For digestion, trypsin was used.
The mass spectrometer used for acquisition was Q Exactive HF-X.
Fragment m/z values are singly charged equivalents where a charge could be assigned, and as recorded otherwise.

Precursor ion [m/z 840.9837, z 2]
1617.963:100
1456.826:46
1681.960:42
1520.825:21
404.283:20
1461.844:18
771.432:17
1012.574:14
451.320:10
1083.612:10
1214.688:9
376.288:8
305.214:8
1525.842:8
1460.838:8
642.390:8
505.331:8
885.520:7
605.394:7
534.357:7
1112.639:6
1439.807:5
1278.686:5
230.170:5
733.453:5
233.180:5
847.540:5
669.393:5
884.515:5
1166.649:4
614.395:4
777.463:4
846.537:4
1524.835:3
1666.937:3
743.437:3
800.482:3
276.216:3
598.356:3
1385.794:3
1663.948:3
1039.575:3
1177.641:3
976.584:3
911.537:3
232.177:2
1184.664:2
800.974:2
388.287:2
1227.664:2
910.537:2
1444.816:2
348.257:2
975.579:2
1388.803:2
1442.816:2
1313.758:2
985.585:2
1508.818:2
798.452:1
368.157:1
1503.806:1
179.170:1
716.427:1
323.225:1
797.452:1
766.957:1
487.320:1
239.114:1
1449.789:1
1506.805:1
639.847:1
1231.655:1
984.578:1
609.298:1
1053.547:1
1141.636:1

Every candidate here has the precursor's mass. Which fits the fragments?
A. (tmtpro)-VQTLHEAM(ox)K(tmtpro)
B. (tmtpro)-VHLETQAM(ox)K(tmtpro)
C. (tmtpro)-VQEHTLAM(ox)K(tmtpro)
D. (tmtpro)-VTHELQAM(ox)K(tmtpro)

D fits best. Matching b and y ions: 6 for A, 8 for B, 7 for C and 13 for D.

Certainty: 99%
What each peak is: y1 (451.320), y2 (598.356), y3 (669.393), y4 (797.452), y5 (910.537), y6 (1039.575), b1 (404.283), b2 (505.331), b3 (642.390), b4 (771.432), b5 (884.515), b6 (1012.574), b7 (1083.612), y2-CH4SO (534.357), y3-CH4SO (605.394), y4-CH4SO (733.453), y5-CH4SO (846.537), y6-CH4SO (975.579), y7-CH4SO (1112.639), b2-H2O (487.320), b8-CH4SO (1166.649), a1 (376.288), a3 (614.395), a4 (743.437), a6 (984.578), internal THE (368.157), intact tag (305.214)